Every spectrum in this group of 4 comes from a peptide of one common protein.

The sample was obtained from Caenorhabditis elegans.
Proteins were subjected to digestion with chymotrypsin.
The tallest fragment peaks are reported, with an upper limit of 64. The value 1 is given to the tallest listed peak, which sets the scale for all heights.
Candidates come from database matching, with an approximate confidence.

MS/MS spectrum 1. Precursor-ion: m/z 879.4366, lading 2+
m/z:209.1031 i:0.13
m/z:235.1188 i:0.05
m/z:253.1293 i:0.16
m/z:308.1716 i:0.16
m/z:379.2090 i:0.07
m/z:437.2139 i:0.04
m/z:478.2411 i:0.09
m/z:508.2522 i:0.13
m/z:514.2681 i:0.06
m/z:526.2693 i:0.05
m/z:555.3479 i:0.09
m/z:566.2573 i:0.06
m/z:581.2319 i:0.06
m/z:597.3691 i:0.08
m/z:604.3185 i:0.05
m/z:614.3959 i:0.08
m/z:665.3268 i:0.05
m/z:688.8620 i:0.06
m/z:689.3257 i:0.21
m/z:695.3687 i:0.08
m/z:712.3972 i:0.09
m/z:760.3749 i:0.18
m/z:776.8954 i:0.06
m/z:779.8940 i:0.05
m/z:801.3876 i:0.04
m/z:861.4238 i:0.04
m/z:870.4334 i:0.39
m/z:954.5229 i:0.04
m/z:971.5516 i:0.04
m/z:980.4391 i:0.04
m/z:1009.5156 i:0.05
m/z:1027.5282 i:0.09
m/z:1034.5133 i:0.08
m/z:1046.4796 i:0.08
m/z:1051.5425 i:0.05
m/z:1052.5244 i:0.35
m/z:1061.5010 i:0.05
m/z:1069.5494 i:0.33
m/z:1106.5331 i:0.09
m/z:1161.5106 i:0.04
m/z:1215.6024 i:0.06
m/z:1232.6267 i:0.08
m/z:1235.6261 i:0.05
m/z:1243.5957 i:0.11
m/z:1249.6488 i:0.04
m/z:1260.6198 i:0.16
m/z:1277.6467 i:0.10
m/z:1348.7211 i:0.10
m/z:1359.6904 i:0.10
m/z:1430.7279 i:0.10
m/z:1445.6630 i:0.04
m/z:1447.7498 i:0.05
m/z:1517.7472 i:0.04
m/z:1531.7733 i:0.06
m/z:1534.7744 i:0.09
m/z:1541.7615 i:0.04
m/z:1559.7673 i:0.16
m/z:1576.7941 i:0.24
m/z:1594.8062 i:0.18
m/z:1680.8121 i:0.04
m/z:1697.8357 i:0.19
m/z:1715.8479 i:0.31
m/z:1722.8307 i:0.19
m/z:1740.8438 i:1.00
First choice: RRQRDELDAHVAEY (very strong)
Interpreted peaks:
m/z 308.1716: internal-AHV
m/z 379.2090: internal-AHVA
m/z 437.2139: internal-LDAH
m/z 526.2693: b8-H2O++
m/z 597.3691: b4
m/z 688.8620: b11++
m/z 689.3257: y6
m/z 695.3687: b5-NH3
m/z 712.3972: b5
m/z 779.8940: b13-H2O++
m/z 801.3876: y13++
m/z 870.4334: p-H2O++
m/z 954.5229: b7
m/z 1046.4796: y9
m/z 1051.5425: b8-H2O
m/z 1052.5244: b8-NH3
m/z 1069.5494: b8
m/z 1161.5106: y10
m/z 1249.6488: a10
m/z 1260.6198: b10-NH3
m/z 1277.6467: b10
m/z 1359.6904: b11-NH3
m/z 1430.7279: b12-NH3
m/z 1445.6630: y12
m/z 1447.7498: b12
m/z 1559.7673: b13-NH3
m/z 1576.7941: b13

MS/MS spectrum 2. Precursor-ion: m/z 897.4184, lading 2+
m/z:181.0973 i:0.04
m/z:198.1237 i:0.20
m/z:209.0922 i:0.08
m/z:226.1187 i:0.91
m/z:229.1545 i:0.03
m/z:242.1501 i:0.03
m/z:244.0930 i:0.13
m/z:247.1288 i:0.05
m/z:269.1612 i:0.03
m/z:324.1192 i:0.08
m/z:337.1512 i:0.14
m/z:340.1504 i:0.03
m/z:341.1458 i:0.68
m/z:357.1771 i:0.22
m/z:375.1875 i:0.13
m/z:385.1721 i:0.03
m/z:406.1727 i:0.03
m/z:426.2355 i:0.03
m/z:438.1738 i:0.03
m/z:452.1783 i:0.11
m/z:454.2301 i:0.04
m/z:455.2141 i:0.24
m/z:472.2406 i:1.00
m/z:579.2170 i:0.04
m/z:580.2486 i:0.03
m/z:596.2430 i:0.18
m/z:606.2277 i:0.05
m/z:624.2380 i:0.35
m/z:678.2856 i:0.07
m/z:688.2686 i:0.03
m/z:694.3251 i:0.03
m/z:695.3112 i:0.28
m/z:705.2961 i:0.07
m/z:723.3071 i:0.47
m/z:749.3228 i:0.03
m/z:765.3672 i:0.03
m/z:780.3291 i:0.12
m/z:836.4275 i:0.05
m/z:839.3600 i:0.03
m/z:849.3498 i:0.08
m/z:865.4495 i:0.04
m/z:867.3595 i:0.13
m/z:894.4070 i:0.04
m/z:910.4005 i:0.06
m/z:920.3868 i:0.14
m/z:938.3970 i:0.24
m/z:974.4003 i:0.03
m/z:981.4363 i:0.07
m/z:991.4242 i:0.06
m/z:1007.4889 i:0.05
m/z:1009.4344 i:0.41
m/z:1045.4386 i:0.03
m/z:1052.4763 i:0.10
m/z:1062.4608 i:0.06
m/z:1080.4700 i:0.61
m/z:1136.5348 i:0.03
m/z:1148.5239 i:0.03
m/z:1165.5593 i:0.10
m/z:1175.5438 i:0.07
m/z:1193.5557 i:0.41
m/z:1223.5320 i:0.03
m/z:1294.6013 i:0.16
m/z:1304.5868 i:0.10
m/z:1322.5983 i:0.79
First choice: GEEGNHVGSAAALEPQDL (strong)
Interpreted peaks:
m/z 198.1237: internal-PQ-CO
m/z 226.1187: internal-PQ
m/z 244.0930: internal-QD
m/z 247.1288: y2
m/z 341.1458: internal-PQD
m/z 357.1771: y3-H2O
m/z 375.1875: y3
m/z 438.1738: internal-EGNH
m/z 454.2301: y4-H2O
m/z 455.2141: y4-NH3
m/z 472.2406: y4
m/z 596.2430: a6
m/z 606.2277: b6-H2O
m/z 624.2380: b6
m/z 695.3112: a7
m/z 705.2961: b7-H2O
m/z 723.3071: b7
m/z 780.3291: b8
m/z 839.3600: a9
m/z 849.3498: b9-H2O
m/z 867.3595: b9
m/z 910.4005: a10
m/z 920.3868: b10-H2O
m/z 938.3970: b10
m/z 981.4363: a11
m/z 991.4242: b11-H2O
m/z 1009.4344: b11
m/z 1052.4763: a12
m/z 1062.4608: b12-H2O
m/z 1080.4700: b12
m/z 1165.5593: a13
m/z 1175.5438: b13-H2O
m/z 1193.5557: b13
m/z 1294.6013: a14
m/z 1304.5868: b14-H2O
m/z 1322.5983: b14

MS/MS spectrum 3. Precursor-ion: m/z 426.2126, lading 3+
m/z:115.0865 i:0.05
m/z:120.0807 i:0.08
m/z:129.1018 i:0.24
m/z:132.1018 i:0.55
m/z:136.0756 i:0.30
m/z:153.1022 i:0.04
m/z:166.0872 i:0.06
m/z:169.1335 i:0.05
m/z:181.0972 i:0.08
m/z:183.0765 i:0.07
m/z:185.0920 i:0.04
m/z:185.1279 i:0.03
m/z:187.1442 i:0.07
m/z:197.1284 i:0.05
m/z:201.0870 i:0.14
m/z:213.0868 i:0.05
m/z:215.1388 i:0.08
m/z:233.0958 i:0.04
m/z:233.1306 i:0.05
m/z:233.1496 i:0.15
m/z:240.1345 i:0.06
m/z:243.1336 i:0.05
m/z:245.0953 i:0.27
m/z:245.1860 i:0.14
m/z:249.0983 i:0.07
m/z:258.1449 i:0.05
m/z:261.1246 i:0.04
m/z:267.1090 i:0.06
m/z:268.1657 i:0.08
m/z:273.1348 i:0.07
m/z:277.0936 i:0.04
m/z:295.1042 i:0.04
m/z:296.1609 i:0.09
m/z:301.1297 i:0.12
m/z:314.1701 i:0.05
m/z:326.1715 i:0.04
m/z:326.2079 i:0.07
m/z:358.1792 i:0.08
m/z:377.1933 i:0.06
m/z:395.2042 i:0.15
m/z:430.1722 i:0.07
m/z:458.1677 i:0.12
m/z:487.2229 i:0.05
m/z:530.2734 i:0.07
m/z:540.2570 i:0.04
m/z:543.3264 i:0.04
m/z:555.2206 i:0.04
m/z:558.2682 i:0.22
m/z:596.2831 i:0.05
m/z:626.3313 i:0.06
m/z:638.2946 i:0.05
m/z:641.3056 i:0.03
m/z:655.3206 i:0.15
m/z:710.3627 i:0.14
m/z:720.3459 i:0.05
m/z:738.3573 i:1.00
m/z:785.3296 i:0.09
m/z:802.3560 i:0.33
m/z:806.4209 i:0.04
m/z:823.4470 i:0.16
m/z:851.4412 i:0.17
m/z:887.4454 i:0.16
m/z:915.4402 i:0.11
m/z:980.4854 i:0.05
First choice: KEHYPM[+15.9949]LETL (very strong)
Interpreted peaks:
m/z 132.1018: y1
m/z 136.0756: immonium Y
m/z 215.1388: y2-H2O
m/z 233.1496: y2
m/z 240.1345: b2-H2O
m/z 258.1449: b2
m/z 358.1792: internal-PM[+15.9949]L
m/z 377.1933: b3-H2O
m/z 395.2042: b3
m/z 430.1722: internal-EHY
m/z 487.2229: internal-PM[+15.9949]LE
m/z 530.2734: a4
m/z 540.2570: b4-H2O
m/z 558.2682: b4
m/z 638.2946: b5-NH3
m/z 655.3206: b5
m/z 738.3573: b6-CH4SO
m/z 785.3296: b6-NH3
m/z 802.3560: b6
m/z 851.4412: b7-CH4SO
m/z 887.4454: a7
m/z 915.4402: b7
m/z 980.4854: b8-CH4SO

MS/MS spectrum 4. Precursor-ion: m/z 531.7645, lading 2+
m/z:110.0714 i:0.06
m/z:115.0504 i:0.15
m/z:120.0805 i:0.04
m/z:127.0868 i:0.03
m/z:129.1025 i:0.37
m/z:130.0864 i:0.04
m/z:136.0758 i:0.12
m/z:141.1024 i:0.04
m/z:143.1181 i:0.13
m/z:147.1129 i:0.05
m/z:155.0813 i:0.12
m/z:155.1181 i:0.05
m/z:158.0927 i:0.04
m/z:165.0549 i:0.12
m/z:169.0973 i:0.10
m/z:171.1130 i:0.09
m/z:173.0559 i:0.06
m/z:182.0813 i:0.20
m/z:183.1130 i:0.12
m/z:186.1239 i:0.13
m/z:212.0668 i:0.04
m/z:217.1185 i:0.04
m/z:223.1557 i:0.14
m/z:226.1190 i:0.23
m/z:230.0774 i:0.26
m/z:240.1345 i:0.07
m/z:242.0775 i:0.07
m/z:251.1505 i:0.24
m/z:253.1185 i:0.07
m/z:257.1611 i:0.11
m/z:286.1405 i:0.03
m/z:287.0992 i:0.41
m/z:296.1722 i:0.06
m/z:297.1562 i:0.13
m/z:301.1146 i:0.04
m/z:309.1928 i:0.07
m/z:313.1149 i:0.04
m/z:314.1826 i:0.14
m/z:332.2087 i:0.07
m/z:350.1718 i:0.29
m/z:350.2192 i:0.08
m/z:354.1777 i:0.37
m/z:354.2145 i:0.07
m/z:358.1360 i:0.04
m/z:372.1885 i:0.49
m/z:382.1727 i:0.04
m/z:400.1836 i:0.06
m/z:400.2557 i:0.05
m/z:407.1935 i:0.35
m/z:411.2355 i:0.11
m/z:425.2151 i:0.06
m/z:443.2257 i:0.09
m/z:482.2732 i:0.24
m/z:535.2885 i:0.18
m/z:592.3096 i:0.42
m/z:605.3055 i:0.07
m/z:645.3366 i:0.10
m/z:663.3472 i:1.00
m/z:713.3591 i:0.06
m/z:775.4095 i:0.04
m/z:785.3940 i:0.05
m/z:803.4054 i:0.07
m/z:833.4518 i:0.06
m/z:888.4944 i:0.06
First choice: GGDGIAGKGPAY (very strong)
Interpreted peaks:
m/z 115.0504: b2
m/z 127.0868: internal-GP-CO
m/z 136.0758: immonium Y
m/z 141.1024: internal-PA-CO
m/z 143.1181: internal-GI-CO
m/z 155.0813: internal-GP
m/z 169.0973: internal-PA
m/z 171.1130: internal-GI
m/z 173.0559: internal-GD
m/z 182.0813: y1
m/z 186.1239: internal-GK
m/z 212.0668: b3-H2O
m/z 226.1190: internal-GPA
m/z 230.0774: b3
m/z 253.1185: y2
m/z 257.1611: internal-AGK
m/z 286.1405: internal-DGI
m/z 287.0992: b4
m/z 314.1826: internal-AGKG
m/z 350.1718: y3
m/z 354.2145: internal-KGPA
m/z 372.1885: a5
m/z 382.1727: b5-H2O
m/z 400.1836: b5
m/z 407.1935: y4
m/z 535.2885: y5
m/z 592.3096: y6
m/z 663.3472: y7
m/z 713.3591: b9
m/z 833.4518: y9

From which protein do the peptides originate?
2-oxoisovalerate dehydrogenase subunit alpha, mitochondrial (bckd-1A, O45924).

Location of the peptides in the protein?
GEEGNHVGSAAALEPQDL (119-136), GGDGIAGKGPAY (264-275), RRQRDELDAHVAEY (404-417), KEHYPMLETL (418-427).

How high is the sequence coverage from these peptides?
Coverage = 54/431 residues = 13%.